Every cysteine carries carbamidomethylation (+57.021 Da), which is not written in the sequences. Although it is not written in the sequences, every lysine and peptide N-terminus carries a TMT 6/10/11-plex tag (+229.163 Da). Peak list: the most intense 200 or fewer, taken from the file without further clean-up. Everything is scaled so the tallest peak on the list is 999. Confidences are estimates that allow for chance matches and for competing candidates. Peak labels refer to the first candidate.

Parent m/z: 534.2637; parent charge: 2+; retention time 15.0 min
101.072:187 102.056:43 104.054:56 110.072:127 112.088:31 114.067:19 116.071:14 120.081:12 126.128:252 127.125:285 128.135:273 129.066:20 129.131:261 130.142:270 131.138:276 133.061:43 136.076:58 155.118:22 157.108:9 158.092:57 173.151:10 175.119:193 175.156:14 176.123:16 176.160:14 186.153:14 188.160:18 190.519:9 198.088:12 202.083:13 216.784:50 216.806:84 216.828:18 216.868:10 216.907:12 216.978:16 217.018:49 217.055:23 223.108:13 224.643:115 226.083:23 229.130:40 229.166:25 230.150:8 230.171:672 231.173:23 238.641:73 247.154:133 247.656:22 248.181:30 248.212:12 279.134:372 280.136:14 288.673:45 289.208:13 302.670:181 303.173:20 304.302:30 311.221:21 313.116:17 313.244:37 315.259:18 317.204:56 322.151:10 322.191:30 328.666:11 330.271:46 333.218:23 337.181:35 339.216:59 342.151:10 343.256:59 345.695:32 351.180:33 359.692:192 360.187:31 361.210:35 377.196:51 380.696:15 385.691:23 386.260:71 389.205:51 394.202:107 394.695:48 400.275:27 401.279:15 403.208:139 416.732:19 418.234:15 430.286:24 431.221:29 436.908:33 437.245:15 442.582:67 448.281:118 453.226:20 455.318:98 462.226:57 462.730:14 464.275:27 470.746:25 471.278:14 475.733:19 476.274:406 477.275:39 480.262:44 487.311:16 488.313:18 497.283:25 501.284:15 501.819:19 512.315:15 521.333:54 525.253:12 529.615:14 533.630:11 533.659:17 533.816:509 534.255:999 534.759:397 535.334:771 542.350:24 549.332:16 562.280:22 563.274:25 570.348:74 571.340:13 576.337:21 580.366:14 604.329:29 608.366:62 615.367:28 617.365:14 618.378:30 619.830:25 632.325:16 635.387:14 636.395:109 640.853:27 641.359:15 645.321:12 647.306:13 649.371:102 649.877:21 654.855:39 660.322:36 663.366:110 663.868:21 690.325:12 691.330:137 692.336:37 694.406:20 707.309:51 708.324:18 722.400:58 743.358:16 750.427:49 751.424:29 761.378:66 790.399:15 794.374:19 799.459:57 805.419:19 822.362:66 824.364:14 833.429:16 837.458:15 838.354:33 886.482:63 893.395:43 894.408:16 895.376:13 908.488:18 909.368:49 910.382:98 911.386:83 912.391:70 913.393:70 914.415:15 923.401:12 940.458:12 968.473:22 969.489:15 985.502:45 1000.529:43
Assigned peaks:
ion	m/z
cleaved tag	230.171
reporter ion	127.125
reporter ion	131.138
reporter ion	128.135
reporter ion	130.142
reporter ion	129.131
reporter ion	126.128
y(1)	175.119
b(5)	691.330
b(6)	822.362
y(1)-NH3	158.092
imm. M	104.054
y(3)	377.196
y(7)	707.309
imm. E	102.056
b(7)	893.395
y(2)-NH3	229.130
b(5) 13C	692.336
b(1)	361.210
imm. R-NH3	112.088
a(1)	333.218
cleaved tag 13C	231.173
b(4)	562.280
a(6)	794.374
y(1) 13C	176.123
b(2)	418.234
precursor-H2O^2	525.253
y(1)-H2O	157.108
Interpretation: MGGSEMAR
Chance of being right: 0.30

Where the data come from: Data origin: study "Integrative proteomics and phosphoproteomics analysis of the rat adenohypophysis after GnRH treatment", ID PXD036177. The sample material stems from Rattus norvegicus. The sample: material: adenohypophysis; multiplexed conditions: negative control and GnRH (gonadorelin) treated. The protein sample was treated with trypsin for digestion. Spectra were acquired by HCD fragmentation; the instrument was Q Exactive HF.